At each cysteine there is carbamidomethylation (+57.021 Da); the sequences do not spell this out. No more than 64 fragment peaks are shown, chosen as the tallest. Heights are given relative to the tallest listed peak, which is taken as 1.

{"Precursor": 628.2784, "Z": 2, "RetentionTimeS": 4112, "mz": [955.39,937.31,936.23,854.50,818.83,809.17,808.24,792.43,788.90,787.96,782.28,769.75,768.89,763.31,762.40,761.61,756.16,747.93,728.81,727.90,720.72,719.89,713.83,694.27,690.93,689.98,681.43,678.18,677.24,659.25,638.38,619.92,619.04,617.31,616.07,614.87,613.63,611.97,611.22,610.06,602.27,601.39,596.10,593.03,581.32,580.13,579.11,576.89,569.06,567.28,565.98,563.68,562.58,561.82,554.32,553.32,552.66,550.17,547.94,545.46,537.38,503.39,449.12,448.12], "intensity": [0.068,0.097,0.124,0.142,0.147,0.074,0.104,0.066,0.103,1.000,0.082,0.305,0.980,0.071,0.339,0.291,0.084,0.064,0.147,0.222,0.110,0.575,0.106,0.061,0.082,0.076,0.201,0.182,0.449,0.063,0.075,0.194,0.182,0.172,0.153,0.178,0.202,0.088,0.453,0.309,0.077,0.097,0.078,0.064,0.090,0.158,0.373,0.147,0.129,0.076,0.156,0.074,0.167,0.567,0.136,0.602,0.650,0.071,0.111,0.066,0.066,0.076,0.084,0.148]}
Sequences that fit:
1. FTAEDIMQSVD: 90%
Monoisotopic mass: 1254.5438 Da
Mass error: -1.3 ppm
Explained intensity: 13%
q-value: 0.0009
Precursor neutral mass: 1254.542 Da
Stretches of unproven order: F1-I6, Q8-D11
Assignments:
ion	m/z
b6	677.24
y5	579.11
b6 13C	678.18
y5 13C	580.13
y4	448.12
y8 or b8	936.23
b7	808.24
b6-18	659.25

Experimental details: Protease used: trypsin. The fragments were produced by CID. MS2 resolution: low (0.5 m/z tolerance).